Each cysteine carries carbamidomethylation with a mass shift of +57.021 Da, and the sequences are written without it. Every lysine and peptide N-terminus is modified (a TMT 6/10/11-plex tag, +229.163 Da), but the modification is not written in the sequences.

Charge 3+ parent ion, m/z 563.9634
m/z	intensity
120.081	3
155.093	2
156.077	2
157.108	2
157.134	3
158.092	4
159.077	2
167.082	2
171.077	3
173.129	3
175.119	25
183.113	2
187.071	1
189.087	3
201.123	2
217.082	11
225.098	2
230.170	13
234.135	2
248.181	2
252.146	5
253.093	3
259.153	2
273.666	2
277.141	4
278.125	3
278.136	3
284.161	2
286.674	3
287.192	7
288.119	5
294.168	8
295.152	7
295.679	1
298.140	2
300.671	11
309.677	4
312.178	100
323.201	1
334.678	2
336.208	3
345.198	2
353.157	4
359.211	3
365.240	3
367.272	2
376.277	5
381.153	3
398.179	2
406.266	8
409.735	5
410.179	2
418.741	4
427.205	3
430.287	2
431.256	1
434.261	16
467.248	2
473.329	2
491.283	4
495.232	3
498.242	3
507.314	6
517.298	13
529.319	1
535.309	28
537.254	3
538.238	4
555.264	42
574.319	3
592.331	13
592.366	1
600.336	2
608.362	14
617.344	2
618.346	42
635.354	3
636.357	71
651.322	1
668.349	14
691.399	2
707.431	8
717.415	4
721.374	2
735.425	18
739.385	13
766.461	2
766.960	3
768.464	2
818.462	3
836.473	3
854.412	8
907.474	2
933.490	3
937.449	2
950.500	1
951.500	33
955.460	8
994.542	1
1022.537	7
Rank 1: GFTTVTDAIGADHR [confident]
Elemental formula: C70[13C]4H117N20[15N]O24; Calculated monoisotopic mass: 1688.8685 Da; Share of listed intensity explained: 81%; Backbone bonds with an ion: 13 of 13; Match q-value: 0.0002; Source protein: Dihydroorotate dehydrogenase (quinone), mitochondrial (Dhodh, Q63707); Protein positions: 381-394; Observed mass: 1688.868 Da; Residues whose order the peaks leave open: none
Peaks accounted for: immonium F = 120.081 | y1-H2O = 157.108 | y1-NH3 = 158.092 | internal DA-CO = 159.077 | internal TV-CO = 173.129 | y1 = 175.119 | internal TV-H2O = 183.113 | internal DA = 187.071 | internal TD-CO = 189.087 | internal TV = 201.123 | internal TD = 217.082 | internal DH-CO = 225.098 | tag ion = 230.170 | internal DH = 253.093 | y5++ = 278.136 | b1 = 287.192 | internal TDA = 288.119 | y2-H2O = 294.168 | y2-NH3 = 295.152 | y2 = 312.178 | y6++ = 334.678 | internal GADH = 381.153 | a2 = 406.266 | y3-NH3 = 410.179 | y3 = 427.205 | b2 = 434.261 | y4 = 498.242 | a3 = 507.314 | b3-H2O = 517.298 | b3 = 535.309 | y5-H2O = 537.254 | y5-NH3 = 538.238 | y5 = 555.264 | a4 = 608.362 | b4-H2O = 618.346 | b4 = 636.357 | y6-NH3 = 651.322 | y6 = 668.349 | a5 = 707.431 | b5-H2O = 717.415 | y7-H2O = 721.374 | b5 = 735.425 | y7 = 739.385 | b6-H2O = 818.462 | b6 = 836.473 | y8 = 854.412 | b7-H2O = 933.490 | y9-H2O = 937.449 | b7 = 951.500 | y9 = 955.460 | a8 = 994.542 | b8 = 1022.537

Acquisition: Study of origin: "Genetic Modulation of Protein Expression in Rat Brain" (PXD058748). Species sampled: Rattus norvegicus. Sample details: material: whole brain. Proteins were digested with trypsin. Setup: Orbitrap Fusion, HCD.